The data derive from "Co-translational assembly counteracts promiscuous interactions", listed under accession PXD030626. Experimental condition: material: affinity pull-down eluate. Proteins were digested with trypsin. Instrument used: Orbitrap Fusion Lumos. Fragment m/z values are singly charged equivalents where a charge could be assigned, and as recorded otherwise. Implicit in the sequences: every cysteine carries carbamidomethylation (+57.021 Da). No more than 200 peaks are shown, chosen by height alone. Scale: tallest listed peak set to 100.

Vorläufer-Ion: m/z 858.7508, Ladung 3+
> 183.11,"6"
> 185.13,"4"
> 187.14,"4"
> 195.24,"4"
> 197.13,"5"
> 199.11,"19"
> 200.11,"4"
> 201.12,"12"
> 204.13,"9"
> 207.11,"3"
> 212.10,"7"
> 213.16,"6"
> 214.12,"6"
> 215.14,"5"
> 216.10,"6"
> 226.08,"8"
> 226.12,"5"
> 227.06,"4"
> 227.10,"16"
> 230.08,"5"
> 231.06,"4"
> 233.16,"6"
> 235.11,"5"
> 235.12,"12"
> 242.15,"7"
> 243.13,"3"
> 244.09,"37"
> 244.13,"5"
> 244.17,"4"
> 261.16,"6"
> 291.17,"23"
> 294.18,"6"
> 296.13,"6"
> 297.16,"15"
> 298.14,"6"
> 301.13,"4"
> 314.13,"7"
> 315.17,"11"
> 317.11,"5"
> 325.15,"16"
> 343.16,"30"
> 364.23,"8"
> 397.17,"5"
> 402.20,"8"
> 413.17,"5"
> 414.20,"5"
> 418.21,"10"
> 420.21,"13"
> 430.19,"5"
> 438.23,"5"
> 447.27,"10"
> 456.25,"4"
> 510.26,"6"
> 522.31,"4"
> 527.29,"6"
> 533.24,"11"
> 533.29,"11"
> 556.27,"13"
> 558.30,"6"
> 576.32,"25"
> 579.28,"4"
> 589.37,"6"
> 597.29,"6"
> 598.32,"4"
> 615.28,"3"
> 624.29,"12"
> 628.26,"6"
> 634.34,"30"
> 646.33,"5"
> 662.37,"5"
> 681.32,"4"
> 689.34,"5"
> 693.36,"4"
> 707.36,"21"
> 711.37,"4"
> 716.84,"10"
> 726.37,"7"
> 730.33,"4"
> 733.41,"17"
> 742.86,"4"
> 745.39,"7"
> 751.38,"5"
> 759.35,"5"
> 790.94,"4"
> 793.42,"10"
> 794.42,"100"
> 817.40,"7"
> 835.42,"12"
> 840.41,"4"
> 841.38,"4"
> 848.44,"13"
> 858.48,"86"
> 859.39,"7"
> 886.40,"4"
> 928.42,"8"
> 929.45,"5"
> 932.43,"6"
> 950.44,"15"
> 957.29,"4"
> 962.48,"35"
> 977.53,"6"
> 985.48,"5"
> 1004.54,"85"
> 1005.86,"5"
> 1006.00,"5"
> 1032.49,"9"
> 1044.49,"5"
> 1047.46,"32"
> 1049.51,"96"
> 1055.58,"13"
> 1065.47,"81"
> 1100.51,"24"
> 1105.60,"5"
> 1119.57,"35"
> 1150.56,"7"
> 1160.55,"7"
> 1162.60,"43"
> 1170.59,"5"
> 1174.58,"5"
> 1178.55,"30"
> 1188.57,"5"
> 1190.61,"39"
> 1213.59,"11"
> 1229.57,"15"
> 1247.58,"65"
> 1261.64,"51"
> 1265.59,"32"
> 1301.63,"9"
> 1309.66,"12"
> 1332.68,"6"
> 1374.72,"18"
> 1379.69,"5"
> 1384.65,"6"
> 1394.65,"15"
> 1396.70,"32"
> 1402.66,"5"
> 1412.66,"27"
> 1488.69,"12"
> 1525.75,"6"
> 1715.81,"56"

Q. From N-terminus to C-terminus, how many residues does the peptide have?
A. 23 residues in total.

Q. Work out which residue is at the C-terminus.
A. The residue is lysine (K).

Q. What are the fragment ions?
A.
  183.11 internal-IS-H2O
  187.14 internal-TL-CO
  197.13 internal-PV
  201.12 internal-IS
  204.13 y2
  207.11 internal-SF-CO
  213.16 internal-VL
  215.14 internal-TL
  216.10 internal-QD-CO
  230.08 internal-ND
  231.06 internal-DD
  235.11 internal-SF
  235.12 b2
  243.13 internal-LE
  244.09 internal-QD
  291.17 y3
  297.16 internal-ISN-H2O
  315.17 internal-ISN
  317.11 internal-SND
  402.20 y4-H2O
  418.21 b7++
  420.21 y4
  430.19 internal-ISND
  447.27 b4
  533.24 b9++
  533.29 y5
  558.30 b5-H2O
  576.32 b5
  624.29 b11-H2O++
  634.34 y6
  646.33 y12-H2O++
  689.34 b6-H2O
  707.36 b6
  733.41 y7
  817.40 b7-H2O
  835.42 b7
  848.44 y8
  932.43 b8-H2O
  950.44 b8
  962.48 y9
  1032.49 y10-NH3
  1047.46 b9-H2O
  1049.51 y10
  1065.47 b9
  1150.56 a10
  1162.60 y11
  1178.55 b10
  1247.58 b11-H2O
  1265.59 b11
  1309.66 y12
  1384.65 a12
  1394.65 b12-H2O
  1396.70 y13
  1412.66 b12
  1525.75 b13

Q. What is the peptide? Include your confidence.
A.
1. HPVLEMQDDISFISNDVTLESGK: 99%